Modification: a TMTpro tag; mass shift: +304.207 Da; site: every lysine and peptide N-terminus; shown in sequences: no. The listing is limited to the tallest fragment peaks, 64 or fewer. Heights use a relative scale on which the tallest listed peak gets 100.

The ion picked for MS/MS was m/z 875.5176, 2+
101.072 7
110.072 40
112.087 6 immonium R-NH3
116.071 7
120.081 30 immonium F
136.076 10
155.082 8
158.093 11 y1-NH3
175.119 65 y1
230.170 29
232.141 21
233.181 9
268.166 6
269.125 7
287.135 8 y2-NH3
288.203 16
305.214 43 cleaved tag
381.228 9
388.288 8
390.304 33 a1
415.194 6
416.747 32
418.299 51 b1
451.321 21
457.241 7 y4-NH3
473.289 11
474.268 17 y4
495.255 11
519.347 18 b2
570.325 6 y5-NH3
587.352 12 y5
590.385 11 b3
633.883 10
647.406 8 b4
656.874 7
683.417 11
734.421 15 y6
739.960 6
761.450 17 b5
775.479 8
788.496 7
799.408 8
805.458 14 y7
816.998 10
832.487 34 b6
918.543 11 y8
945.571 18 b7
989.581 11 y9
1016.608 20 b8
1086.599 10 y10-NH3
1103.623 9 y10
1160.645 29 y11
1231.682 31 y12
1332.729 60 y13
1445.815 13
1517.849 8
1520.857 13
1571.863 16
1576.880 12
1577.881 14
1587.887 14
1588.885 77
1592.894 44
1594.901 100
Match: LTAGNALAFLGLER
Certainty: very high, 99%
Share of listed intensity explained: 49%
Species: Mus musculus
Neutral mass: 1749.021 Da

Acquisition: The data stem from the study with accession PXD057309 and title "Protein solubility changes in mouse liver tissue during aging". Sample from Mus musculus. Sample conditions: run type: fraction series; material: liver; fraction: 15. Proteolysis: trypsin. Peptides were fragmented with HCD and the spectra were recorded on Orbitrap Exploris 480.